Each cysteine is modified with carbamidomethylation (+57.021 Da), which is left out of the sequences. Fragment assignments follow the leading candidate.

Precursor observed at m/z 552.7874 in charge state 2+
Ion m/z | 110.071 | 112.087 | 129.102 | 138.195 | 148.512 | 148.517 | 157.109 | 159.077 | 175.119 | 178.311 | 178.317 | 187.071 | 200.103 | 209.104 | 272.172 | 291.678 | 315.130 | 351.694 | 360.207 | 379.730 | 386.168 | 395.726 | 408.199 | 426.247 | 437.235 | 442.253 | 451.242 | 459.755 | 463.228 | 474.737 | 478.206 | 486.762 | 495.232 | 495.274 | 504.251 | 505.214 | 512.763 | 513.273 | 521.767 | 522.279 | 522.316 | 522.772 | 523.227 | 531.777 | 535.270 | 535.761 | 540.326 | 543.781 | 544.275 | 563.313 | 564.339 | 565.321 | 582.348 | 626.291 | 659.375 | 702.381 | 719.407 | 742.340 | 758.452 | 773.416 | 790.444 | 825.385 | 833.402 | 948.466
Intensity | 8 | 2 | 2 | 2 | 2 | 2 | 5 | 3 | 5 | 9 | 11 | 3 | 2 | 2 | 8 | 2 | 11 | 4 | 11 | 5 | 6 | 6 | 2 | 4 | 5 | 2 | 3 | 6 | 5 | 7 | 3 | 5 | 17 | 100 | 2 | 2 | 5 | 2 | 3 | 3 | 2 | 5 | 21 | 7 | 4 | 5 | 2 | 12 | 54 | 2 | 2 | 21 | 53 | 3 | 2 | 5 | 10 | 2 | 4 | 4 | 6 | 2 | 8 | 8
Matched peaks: {"immonium H": 110.071, "immonium R-NH3": 112.087, "y1-H2O": 157.109, "a2": 159.077, "y1": 175.119, "b2": 187.071, "AQ internal": 200.103, "AH internal": 209.104, "y2": 272.172, "y5++": 291.678, "b3": 315.130, "y6-NH3++": 351.694, "y6++": 360.207, "b4": 386.168, "y7++": 395.726, "b8-H2O++": 408.199, "y8-NH3++": 451.242, "y8++": 459.755, "y9-NH3++": 486.762, "a5": 495.232, "y9++": 495.274, "b5-H2O": 505.214, "b5": 523.227, "p-H2O++": 543.781, "p-NH3++": 544.275, "y5-NH3": 565.321, "y5": 582.348, "y6-NH3": 702.381, "y6": 719.407, "y7-NH3": 773.416, "y7": 790.444, "b8": 833.402}
Proposed sequence: DAQAHPGRPR - very strong
Modifications: none
Elemental formula: C45H73N19O14
Calculated monoisotopic mass: 1103.5584 Da
Precursor mass error: +1.6 ppm
Intensity explained: 77%
Cleavages seen: 7 of 9
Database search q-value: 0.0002
Protein: Lysosomal alpha-glucosidase (GAA, P10253)
Position in protein: 67-76
Organism: Homo sapiens
Precursor neutral mass: 1103.560 Da
Order not shown by the fragments: P6-R8

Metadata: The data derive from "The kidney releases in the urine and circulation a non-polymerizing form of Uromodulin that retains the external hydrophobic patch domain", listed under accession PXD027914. The sample analysed here came from Homo sapiens. Experimental condition: method: Orbitrap Fusion Lumos, trypsin digest, EThcD. The digest was prepared with trypsin. The data were collected using HCD fragmentation.